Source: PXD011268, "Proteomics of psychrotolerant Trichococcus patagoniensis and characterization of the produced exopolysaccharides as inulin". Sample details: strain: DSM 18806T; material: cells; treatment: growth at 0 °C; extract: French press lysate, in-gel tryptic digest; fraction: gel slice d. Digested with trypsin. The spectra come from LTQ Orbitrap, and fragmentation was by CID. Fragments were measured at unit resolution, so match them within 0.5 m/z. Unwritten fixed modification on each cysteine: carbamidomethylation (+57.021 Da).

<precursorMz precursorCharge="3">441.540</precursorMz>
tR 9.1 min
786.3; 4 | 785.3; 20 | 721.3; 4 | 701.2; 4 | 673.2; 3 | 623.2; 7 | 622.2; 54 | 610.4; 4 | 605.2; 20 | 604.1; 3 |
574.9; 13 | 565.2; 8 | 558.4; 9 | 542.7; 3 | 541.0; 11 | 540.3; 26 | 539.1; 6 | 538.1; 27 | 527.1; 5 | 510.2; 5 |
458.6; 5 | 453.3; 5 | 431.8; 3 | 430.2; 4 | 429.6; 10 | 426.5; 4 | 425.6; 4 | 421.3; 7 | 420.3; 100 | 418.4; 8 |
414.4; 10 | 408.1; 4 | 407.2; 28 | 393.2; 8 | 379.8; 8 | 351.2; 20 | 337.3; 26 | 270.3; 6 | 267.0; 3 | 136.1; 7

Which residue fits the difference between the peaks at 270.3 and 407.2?
The residue mass of histidine (H) is 137.1, which matches the gap of 136.9.

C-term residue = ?
R, that is, arginine.

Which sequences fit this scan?
LRHMYGM[Oxidation]NER
Probability correct: 0.90

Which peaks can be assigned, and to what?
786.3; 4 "y6 13C" | 785.3; 20 "y6" | 721.3; 4 "unknown" | 701.2; 4 "b5" | 673.2; 3 "unknown" | 623.2; 7 "y5 13C" | 622.2; 54 "y5" | 610.4; 4 "unknown" | 605.2; 20 "y9^2 or y5-NH3" | 604.1; 3 "unknown" |
574.9; 13 "b9^2" | 565.2; 8 "y4" | 558.4; 9 "unknown" | 542.7; 3 "unknown" | 541.0; 11 "unknown" | 540.3; 26 "unknown" | 539.1; 6 "b4 13C" | 538.1; 27 "b4" | 527.1; 5 "y8^2" | 510.2; 5 "unknown" |
458.6; 5 "y7^2" | 453.3; 5 "b7^2" | 431.8; 3 "unknown" | 430.2; 4 "unknown" | 429.6; 10 "unknown" | 426.5; 4 "unknown" | 425.6; 4 "unknown" | 421.3; 7 "unknown" | 420.3; 100 "unknown" | 418.4; 8 "unknown" |
414.4; 10 "unknown" | 408.1; 4 "b3 13C" | 407.2; 28 "b3" | 393.2; 8 "y6^2" | 379.8; 8 "b6^2" | 351.2; 20 "b5^2" | 337.3; 26 "unknown" | 270.3; 6 "b2" | 267.0; 3 "unknown" | 136.1; 7 "unknown"

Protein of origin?
Small ribosomal subunit protein uS4 (rpsD, A0A2T5IR70), residues 57 to 66.